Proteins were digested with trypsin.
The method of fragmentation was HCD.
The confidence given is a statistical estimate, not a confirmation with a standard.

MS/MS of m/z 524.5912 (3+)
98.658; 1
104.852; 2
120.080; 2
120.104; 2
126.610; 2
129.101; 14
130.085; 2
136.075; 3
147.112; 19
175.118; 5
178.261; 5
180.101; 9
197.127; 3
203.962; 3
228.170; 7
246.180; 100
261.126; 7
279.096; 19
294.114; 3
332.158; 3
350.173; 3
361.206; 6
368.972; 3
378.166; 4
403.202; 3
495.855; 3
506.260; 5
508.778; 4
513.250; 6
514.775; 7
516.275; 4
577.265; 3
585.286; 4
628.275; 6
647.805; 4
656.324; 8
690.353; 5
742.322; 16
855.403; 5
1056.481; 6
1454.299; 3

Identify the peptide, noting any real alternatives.
- IM[+15.9949]AALSNLNDSNHR, 0.99

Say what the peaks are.
y1 at 175.118, b2-CH4SO at 197.127, b2 at 261.126, b3 at 332.158, b4 at 403.202, y4 at 513.250, b5 at 516.275, y10(2+) at 585.286, y5 at 628.275, y12-NH3(2+) at 647.805, y12(2+) at 656.324, y6 at 742.322, y7 at 855.403, y9 at 1056.481

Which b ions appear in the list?
b2, b3, b4 and b5.

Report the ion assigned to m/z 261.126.
mz=261.126; ion=b2; description=the first 2 residues (IM), charge 1+

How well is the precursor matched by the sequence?
Referenced to the computed m/z of 524.5913, the error is -0.3 ppm.

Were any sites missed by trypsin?
None.